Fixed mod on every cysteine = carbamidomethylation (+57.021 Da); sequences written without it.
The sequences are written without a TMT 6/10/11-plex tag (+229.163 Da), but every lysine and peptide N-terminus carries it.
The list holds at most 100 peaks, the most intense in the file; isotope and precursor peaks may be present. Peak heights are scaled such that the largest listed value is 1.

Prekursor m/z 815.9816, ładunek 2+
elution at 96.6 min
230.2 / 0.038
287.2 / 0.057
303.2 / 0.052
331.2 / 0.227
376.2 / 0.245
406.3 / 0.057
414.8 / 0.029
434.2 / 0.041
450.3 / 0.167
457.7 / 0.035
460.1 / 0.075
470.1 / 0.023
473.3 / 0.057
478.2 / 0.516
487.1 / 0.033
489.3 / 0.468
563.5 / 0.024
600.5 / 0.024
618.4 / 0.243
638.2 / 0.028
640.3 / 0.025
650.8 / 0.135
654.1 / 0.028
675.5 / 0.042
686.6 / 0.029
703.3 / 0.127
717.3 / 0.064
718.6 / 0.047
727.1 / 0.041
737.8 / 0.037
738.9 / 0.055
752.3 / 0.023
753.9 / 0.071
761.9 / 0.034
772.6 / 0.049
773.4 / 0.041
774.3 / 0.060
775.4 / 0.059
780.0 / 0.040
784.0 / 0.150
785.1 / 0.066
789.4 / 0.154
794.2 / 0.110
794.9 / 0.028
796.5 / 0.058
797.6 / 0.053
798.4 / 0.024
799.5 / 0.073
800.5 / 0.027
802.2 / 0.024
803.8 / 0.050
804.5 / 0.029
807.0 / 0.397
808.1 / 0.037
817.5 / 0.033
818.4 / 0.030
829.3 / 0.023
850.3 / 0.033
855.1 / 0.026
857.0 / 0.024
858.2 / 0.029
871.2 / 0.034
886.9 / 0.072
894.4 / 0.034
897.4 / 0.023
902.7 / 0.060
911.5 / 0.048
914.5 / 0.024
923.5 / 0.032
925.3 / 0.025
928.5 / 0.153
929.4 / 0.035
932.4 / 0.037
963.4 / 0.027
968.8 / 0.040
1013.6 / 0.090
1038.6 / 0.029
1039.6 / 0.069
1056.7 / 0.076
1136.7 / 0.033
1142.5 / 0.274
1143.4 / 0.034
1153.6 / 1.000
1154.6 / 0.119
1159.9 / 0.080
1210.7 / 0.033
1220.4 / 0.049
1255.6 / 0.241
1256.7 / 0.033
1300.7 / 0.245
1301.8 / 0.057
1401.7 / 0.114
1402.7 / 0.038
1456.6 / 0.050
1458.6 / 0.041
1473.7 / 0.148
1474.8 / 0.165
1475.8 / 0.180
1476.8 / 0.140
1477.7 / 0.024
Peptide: TFPQNPVELK - 0.99
Mods: only the fixed ones; Chemical formula: C70[13C]8H125N15[15N]2O20; Calculated monoisotopic mass: 1629.9496 Da; Share of listed intensity explained: 60%; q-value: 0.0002; Residues whose order the peaks leave open: P3-Q4, N5-P6
Fragment matches: 303.2: a1 | 331.2: b1 | 376.2: y1 | 450.3: a2 | 478.2: b2 | 489.3: y2 | 618.4: y3 | 650.8: y9^2 | 703.3: b4 | 717.3: y4 | 789.4: a5 | 796.5: y5-18 | 807.0: p-18^2 | 897.4: b6-17 | 911.5: y6-17 | 914.5: b6 | 928.5: y6 | 929.4: y6+i | 1013.6: b7 | 1038.6: y7-18 | 1039.6: y7-17 | 1142.5: b8 | 1143.4: b8+i | 1153.6: y8 | 1154.6: y8+i | 1255.6: b9 | 1256.7: b9+i | 1300.7: y9 | 1301.8: y9+i

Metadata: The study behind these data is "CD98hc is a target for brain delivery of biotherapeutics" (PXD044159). Derived from Homo sapiens. Protein cleavage by trypsin. Acquisition: CID on Orbitrap Fusion. Expect fragment mass errors of up to 0.5 m/z.